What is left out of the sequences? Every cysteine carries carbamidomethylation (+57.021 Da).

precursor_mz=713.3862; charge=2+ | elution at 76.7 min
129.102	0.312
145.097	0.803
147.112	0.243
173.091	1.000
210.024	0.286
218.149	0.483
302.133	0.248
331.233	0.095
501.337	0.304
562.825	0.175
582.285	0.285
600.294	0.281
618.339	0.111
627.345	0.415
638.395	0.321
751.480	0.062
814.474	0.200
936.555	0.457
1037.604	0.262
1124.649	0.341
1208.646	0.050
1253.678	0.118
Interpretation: TAESTGQIHGLIAK
Reliability: very high, 99%
Modifications: none
Elemental formula: C61H104N18O21
Theoretical neutral mass: 1424.7623 Da
Precursor error: -3.2 ppm
Intensity explained: 84%
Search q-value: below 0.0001
Source protein: Aerotaxis receptor (PP_2111, Q88L25)
Organism: Pseudomonas putida
Labelled peaks: y1-H2O (129.102), a2 (145.097), y1 (147.112), b2 (173.091), y2 (218.149), b3 (302.133), y3 (331.233), y5 (501.337), y11++ (562.825), y12-H2O++ (618.339), y12++ (627.345), y6 (638.395), y7 (751.480), y9 (936.555), y10 (1037.604), y11 (1124.649), y12 (1253.678)

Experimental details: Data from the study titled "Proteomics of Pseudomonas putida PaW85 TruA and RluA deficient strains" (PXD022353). Origin (species): Pseudomonas putida KT2440. The sample: strain: PaW85 (KT2440 isogenic); material: whole cells; genotype: rluA deletion; medium: M9 glucose + casamino acids; time: mid-log phase. Digested with trypsin. Spectrometer: LTQ Orbitrap XL.